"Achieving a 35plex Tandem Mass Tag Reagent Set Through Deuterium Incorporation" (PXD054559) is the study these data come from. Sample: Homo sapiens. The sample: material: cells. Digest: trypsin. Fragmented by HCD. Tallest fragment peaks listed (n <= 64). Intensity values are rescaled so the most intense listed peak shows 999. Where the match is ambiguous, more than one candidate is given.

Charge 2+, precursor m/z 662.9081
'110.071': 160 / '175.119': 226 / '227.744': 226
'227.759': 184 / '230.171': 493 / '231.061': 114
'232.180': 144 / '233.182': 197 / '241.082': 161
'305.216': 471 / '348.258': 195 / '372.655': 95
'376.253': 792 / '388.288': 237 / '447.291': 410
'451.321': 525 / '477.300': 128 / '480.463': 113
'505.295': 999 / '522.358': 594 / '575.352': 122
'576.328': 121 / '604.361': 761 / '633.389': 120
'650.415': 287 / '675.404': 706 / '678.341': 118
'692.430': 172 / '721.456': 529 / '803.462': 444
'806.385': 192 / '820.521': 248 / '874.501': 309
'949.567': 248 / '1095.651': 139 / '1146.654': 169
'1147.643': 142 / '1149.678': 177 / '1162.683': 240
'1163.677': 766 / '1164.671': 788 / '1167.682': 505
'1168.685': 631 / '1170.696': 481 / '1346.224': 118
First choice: [TMTpro]-AEVAQAK[TMTpro]
Assignment confidence: 0.99
Modified residues: a TMTpro tag on the N-terminus and a TMTpro tag on K7
Chemical formula: C46[13C]14H103N11[15N]4O17
Share of listed intensity explained: 49%
From protein: Activator of basal transcription 1 (ABT1, Q9ULW3)
Organism: Homo sapiens
Peak annotations:
451.321 y1 +K[TMTpro]
522.358 y2 +A
650.415 y3 +Q
721.456 y4 +A
820.521 y5 +V
949.567 y6 +E
376.253 b1 +[TMTpro]-A
505.295 b2 +E
604.361 b3 +V
675.404 b4 +A
803.462 b5 +Q
874.501 b6 +A
633.389 y3-NH3
348.258 a1
477.300 a2
305.216 intact tag